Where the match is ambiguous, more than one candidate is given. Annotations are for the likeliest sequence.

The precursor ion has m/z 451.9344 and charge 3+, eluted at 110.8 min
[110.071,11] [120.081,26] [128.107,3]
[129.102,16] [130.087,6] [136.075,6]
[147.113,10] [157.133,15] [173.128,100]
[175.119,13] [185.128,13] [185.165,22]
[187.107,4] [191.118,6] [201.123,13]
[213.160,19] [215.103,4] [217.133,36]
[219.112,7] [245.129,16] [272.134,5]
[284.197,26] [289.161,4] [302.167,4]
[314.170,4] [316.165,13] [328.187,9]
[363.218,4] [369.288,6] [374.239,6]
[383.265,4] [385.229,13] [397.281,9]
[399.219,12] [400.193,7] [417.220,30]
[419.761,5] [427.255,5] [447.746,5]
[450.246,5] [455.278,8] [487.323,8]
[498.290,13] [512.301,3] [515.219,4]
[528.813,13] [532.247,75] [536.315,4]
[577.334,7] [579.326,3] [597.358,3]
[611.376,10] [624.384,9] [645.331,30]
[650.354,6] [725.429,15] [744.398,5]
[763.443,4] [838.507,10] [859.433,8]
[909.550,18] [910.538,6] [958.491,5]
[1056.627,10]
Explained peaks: 147.113: y1 +K | 374.239: y3 +NL | 487.323: y4 +L | 624.384: y5 +H | 725.429: y6 +T | 363.218: y6²⁺ | 838.507: y7 +L | 419.761: y7²⁺ | 909.550: y8 +A | 455.278: y8²⁺ | 1056.627: y9 +F | 528.813: y9²⁺ | 577.334: y10²⁺ +P | 385.229: y10³⁺ | 201.123: b2 +SL | 129.102: y1-H2O | 130.087: y1-NH3 | 173.128: a2 | 316.165: internal PFA | 110.071: immonium H | 120.081: immonium F
Sequence: SLPFALTHLNLK
Certainty: confident, 99%
Mods: none
Molecular formula: C64H104N16O16
Intensity explained: 40%
Backbone bonds with an ion: 9 of 11
Order taken from the database: S1-L2, N10-L11
Probable co-eluting peptide: LVAIVDVIDQNR/3 at m/z 452.26, with 175.119: y1 | 213.160: b2 | 284.197: b3 | 289.161: y2 | 397.281: b4 | 417.220: y3 | 532.247: y4 | 611.376: b6 | 645.331: y5 | 744.398: y6 | 958.491: y8

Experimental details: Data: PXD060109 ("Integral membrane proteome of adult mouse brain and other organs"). Organism of origin: Mus musculus. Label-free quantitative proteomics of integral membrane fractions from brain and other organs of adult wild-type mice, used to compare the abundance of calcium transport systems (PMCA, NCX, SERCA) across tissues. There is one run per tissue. Conditions of this sample: genotype: wild type; material: intestine; extract: integral membrane fraction (carbonate-extracted); time: adult. Digestion of the proteins employed trypsin.